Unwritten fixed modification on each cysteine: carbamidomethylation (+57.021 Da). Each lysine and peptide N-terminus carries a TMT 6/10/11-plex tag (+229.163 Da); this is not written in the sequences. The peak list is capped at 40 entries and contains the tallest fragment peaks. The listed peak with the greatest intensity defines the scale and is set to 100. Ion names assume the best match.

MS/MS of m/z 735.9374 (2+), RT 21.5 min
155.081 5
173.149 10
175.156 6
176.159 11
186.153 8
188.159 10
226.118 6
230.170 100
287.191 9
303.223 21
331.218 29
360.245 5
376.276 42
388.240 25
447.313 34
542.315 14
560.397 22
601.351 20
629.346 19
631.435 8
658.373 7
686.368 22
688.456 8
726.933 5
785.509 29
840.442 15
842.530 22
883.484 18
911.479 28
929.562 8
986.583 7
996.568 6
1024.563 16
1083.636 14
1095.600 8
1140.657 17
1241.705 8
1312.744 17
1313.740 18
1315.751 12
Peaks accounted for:
376.28: y1
447.31: y2
560.40: y3
631.44: y4
688.46: y5
785.51: y6
842.53: y7
929.56: y8
986.58: y9
1083.64: y10
1140.66: y11
331.22: b1
388.24: b2
542.32: b4
629.35: b5
686.37: b6
840.44: b8
911.48: b9
1024.56: b10
1095.60: b11
303.22: a1
360.25: a2
601.35: a5
658.37: a6
883.48: a9
996.57: a10
726.93: precursor-H2O^2+
155.08: internal GP
226.12: internal PGA
230.17: cleaved tag
Peptide: TGPGSGPGALAK (0.99)
Modifications: only the fixed ones
Molecular formula: C59[13C]8H113N15[15N]2O19
Matched intensity: 84%
Bonds covered: 11 of 11
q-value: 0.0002
Measured neutral mass: 1469.860 Da
Order not fixed by the main ion series: none

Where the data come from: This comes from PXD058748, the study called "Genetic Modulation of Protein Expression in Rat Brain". Sample from Rattus norvegicus. The sample: material: whole brain. Enzymatic digestion was performed using trypsin. Instrument and fragmentation method: Orbitrap Fusion, HCD.